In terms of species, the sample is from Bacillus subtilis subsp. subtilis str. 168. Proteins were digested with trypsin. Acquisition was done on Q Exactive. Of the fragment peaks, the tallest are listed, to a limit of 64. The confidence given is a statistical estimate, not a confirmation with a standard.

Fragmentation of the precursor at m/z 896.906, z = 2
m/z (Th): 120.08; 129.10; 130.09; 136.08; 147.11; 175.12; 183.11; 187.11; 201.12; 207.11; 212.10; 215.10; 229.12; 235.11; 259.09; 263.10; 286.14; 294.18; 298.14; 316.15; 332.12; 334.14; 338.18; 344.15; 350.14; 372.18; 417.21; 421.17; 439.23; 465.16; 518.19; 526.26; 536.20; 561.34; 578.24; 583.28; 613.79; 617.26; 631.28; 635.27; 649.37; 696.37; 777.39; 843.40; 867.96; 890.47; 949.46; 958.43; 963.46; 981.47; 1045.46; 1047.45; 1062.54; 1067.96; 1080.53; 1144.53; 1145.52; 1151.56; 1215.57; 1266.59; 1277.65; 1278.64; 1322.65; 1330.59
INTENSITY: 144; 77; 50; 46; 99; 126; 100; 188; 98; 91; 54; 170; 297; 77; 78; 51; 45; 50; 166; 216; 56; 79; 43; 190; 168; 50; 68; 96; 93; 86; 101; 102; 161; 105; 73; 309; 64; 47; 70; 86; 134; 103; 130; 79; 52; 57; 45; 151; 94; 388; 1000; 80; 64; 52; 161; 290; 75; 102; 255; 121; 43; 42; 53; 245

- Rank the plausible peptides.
  IDSFDAVSDM[Oxidation]IGSTYR (99%)

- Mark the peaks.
  120.08 -> imm. F; 136.08 -> imm. Y; 175.12 -> y1; 187.11 -> int VS; 201.12 -> a2; 207.11 -> int SF-CO; 229.12 -> b2; 235.11 -> int SF; 263.10 -> int FD; 286.14 -> int DAV; 298.14 -> b3-H2O; 316.15 -> b3; 334.14 -> int FDA; 338.18 -> y2; 421.17 -> int SFDA; 439.23 -> y3; 465.16 -> int DSFD; 526.26 -> y4; 578.24 -> b5; 583.28 -> y5; 631.28 -> b6-H2O; 696.37 -> y6; 843.40 -> y7; 958.43 -> y8; 981.47 -> y9-CH4SO; 1045.46 -> y9; 1080.53 -> y10-CH4SO; 1144.53 -> y10; 1151.56 -> y11-CH4SO; 1215.57 -> y11; 1266.59 -> y12-CH4SO; 1330.59 -> y12

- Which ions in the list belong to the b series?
  b2, b3 and b5.